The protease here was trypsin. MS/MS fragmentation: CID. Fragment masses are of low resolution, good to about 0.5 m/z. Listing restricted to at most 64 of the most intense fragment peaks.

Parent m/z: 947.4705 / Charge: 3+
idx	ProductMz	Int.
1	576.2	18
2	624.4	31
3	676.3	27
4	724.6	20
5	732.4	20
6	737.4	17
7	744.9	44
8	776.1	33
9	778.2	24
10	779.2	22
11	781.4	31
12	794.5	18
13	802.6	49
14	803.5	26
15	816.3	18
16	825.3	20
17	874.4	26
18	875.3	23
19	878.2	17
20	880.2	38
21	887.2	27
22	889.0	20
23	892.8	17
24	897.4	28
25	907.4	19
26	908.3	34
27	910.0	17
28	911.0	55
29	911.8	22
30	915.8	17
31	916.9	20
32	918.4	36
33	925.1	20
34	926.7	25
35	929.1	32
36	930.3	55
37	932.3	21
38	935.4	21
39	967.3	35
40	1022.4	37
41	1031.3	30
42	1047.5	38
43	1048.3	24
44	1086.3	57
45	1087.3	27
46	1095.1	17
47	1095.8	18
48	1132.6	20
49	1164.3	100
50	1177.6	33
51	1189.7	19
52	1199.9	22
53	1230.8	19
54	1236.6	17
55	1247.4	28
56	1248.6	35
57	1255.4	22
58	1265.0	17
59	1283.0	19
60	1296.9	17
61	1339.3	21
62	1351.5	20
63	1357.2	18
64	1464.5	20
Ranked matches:
- ALQEAHQ(+0.98)QTLDDLQAEEDKVNTLTK isolated at M+1 (85%)
- something unlisted (15%)
Elemental formula: C119H195N33O47; Monoisotopic mass: 2838.3883 Da; Matched intensity: 37%; Precursor neutral mass: 2839.390 Da (M+1 peak)
Marked peaks: 1164.3 y20²⁺ | 802.6 y14²⁺ | 744.9 y13²⁺ | 1047.5 y9 | 918.4 y8 | 967.3 y17²⁺ | 624.4 y11²⁺ | 1031.3 y18²⁺ | 1247.4 y11 | 676.3 b12²⁺ | 1048.3 y9 M+1 | 1199.9 y21²⁺ | 1464.5 b13 | 1351.5 b12 | 916.9 y16²⁺ | 1132.6 b20²⁺ | 907.4 b8 | 1189.7 b21²⁺ | 576.2 y5 | 1095.8 y19²⁺ | 1236.6 b11 | 1296.9 b23²⁺